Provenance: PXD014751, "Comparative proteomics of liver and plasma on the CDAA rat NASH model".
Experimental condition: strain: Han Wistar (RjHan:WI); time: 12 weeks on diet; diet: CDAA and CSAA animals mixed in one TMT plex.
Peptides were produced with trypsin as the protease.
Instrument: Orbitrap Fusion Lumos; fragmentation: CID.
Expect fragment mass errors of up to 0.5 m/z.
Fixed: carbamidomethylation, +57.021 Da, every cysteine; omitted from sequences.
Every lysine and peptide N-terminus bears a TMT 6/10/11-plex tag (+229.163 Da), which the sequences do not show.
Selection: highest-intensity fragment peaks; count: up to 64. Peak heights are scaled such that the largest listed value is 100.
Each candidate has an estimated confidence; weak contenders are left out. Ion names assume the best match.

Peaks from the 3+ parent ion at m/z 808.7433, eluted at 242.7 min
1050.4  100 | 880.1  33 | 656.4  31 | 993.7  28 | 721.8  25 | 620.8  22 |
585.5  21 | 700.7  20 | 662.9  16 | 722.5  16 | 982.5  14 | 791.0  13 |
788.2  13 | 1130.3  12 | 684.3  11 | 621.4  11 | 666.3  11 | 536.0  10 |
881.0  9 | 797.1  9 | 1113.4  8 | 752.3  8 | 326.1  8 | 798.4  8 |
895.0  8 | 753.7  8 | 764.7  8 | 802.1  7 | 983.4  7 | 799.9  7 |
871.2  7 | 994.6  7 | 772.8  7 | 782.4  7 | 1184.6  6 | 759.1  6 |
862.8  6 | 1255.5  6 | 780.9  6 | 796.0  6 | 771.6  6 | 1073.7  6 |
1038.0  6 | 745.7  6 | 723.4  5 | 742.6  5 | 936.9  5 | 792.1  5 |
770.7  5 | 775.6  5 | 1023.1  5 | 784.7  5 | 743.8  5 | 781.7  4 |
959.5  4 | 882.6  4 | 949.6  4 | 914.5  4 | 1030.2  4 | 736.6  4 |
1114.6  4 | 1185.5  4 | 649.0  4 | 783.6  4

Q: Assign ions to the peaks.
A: 1050.4 is b(17)++ | 880.1 is b(14)++ | 656.4 is b(10)++ | 993.7 is b(16)++ | 721.8 is b(11)++ | 620.8 is b(9)++ | 585.5 is b(8)++ | 982.5 is y(8) | 1130.3 is b(18)++ | 666.3 is y(5) | 536.0 is b(7)++ | 1113.4 is y(9) | 326.1 is y(2) | 802.1 is b(12)++ | 983.4 is y(8) M+1 | 1184.6 is y(10) | 1255.5 is y(11) | 936.9 is b(15)++ | 1114.6 is y(9) M+1 | 1185.5 is y(10) M+1

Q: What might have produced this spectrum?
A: RIEEIAEVAAMCGVNIICF
P(correct): 99%

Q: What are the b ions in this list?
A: b7, b8, b9, b10, b11, b12, b14, b15, b16, b17 and b18.

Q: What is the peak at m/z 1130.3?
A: It is b(18)++ at m/z 1130.3: the first 18 residues (RIEEIAEVAAMCGVNIIC), charge 2+.

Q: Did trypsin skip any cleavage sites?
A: Total missed: 1 (after R1).

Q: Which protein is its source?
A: Beta-ureidopropionase (Upb1, Q03248), residues 99 to 117.